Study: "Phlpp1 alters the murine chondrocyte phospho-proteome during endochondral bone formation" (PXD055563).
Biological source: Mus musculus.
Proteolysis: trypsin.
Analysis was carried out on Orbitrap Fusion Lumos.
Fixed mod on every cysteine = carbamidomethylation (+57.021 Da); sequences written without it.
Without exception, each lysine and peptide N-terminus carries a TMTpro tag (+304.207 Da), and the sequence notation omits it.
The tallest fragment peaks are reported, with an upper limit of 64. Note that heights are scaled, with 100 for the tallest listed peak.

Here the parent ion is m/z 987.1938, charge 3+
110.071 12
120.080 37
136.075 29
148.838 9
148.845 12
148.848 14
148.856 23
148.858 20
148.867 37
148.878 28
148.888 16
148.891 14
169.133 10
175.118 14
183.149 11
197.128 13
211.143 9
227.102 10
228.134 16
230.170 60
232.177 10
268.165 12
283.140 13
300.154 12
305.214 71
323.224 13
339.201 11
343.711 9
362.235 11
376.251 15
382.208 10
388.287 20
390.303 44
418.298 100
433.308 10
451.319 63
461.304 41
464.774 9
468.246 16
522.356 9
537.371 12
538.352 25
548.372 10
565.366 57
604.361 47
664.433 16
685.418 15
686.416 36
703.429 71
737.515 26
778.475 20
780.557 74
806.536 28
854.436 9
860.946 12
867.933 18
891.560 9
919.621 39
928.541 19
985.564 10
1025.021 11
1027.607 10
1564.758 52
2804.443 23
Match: LFVGGLSFDTNEQALEQVFSK, carrying a sodium ion in place of a proton (+21.982 Da) at an undetermined site (40%)
Neutral mass: 2958.560 Da
Fragment ions:
  418.298 b1
  305.214 cleaved tag
  451.319 y1
  565.366 b2
  390.303 a1
  120.080 F immonium
  538.352 y2
  778.475 b5
  664.433 b3
  228.134 int(GGL)
  685.418 y3
  537.371 a2
  433.308 y1-H2O
  891.560 b6